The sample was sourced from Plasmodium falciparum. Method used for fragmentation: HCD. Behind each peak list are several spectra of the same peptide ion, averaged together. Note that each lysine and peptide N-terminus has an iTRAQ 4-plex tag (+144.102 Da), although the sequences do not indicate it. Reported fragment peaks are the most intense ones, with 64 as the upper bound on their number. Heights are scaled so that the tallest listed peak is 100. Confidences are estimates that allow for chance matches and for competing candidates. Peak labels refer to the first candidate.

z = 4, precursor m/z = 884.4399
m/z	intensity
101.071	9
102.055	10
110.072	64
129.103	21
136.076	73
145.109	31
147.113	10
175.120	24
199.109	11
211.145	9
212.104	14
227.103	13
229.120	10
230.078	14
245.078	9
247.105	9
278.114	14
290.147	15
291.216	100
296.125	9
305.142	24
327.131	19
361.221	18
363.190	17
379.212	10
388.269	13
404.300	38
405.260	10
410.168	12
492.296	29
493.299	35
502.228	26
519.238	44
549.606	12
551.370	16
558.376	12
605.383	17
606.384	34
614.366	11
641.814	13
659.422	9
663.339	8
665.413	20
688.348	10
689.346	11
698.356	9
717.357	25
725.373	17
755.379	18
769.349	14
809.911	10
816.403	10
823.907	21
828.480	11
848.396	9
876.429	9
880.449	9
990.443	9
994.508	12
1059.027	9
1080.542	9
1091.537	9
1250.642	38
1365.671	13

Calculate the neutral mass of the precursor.
From (m/z − 1.00728) × 4 we get 3533.730 Da.

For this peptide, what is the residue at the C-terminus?
K = lysine.

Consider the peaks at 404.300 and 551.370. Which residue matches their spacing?
Subtraction gives 147.070, which matches the residue mass of phenylalanine (F) (147.068).

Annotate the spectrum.
ion	m/z
y1 +K	291.216
y2 +I	404.300
y3 +F	551.370
y4 +N	665.413
y5 +Y	828.480
b5	725.373
b5²⁺	363.190
b10²⁺	641.814
b11²⁺ +I	698.356
b12²⁺ +N	755.379
b13²⁺ +H	823.907
b13³⁺	549.606
b14²⁺ +I	880.449
b16²⁺ +ID	994.508
b16³⁺	663.339
b17²⁺ +E	1059.027
b11-H2O²⁺	689.346
int PND	327.131
E immonium	102.055
H immonium	110.072
Y immonium	136.076
intact tag	145.109

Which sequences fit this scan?
ESINHINDTNINHIIDEYPNDTYNFIK - very strong, 99%

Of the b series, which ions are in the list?
b5, b10, b11, b12, b13, b14, b16 and b17.